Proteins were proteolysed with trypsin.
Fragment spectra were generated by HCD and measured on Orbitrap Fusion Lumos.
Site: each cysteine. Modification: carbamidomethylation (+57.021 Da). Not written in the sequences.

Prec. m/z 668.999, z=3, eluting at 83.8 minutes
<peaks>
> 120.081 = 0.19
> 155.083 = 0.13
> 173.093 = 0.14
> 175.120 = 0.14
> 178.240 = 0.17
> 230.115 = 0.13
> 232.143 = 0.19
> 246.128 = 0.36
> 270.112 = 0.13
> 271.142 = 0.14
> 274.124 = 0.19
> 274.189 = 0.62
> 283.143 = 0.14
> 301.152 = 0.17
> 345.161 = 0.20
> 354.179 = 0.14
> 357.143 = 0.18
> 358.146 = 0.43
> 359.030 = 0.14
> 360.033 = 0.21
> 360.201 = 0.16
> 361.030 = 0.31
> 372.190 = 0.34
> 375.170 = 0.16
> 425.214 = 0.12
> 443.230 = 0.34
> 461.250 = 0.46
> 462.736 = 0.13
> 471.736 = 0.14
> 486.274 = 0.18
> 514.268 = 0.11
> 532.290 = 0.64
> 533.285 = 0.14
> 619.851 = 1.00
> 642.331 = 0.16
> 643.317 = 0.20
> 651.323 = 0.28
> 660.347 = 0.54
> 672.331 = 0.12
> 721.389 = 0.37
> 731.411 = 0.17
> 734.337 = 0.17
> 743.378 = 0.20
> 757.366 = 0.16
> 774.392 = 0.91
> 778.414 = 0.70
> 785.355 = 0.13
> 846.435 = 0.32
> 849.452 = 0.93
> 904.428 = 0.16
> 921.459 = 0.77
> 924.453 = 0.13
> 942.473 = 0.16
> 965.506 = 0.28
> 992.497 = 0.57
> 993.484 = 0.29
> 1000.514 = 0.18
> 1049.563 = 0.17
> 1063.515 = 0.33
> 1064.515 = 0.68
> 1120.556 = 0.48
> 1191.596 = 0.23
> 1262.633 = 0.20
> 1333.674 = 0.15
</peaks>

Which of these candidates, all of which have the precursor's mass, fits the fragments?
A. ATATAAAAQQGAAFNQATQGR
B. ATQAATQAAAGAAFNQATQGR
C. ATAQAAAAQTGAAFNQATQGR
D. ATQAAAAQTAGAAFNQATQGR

ATQAATQAAAGAAFNQATQGR (B).

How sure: 99%
Ion assignments: 120.081 is immonium F, 155.083 is b2-H2O, 173.093 is b2, 175.120 is y1, 230.115 is int. TQ, 232.143 is y2, 271.142 is int. QAA, 283.143 is b3-H2O, 301.152 is b3, 354.179 is b4-H2O, 360.201 is y3, 372.190 is b4, 425.214 is b5-H2O, 443.230 is b5, 461.250 is y4, 532.290 is y5, 642.331 is y6-H2O, 643.317 is y6-NH3, 660.347 is y6, 672.331 is b7, 743.378 is b8, 757.366 is y7-NH3, 774.392 is y7, 904.428 is y8-NH3, 921.459 is y8, 924.453 is b11-H2O, 942.473 is b11, 992.497 is y9, 1120.556 is y11, 1191.596 is y12, 1262.633 is y13, 1333.674 is y14